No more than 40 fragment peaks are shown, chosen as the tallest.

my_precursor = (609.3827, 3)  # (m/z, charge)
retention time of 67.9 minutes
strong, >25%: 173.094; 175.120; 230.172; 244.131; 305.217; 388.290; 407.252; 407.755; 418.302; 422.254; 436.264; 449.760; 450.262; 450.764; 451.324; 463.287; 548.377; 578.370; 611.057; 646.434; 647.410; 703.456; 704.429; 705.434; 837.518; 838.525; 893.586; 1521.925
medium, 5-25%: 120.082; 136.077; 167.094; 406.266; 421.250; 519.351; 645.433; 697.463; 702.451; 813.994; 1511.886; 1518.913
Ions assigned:
451.324  y1
548.377  y2
645.433  y3
702.451  y4
406.266  b1
519.351  b2
647.410  b3
704.429  b4
421.250  b5++
449.760  b6++
305.217  cleaved tag
Proposed sequence: [TMTpro]-TIQGHGLLGPPK[TMTpro]
Match probability: 99%
Calculated monoisotopic mass: 1825.1071 Da; Precursor mass error: +10.5 ppm; Intensity explained: 29%; Cleavages seen: 10 of 11; Protein's organism: Mus musculus; Neutral mass: 1825.126 Da; Order taken from the database: none

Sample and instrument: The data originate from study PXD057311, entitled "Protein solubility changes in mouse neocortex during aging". Origin (species): Mus musculus. enzyme=trypsin. How were the spectra acquired? On Orbitrap Exploris 480, using HCD.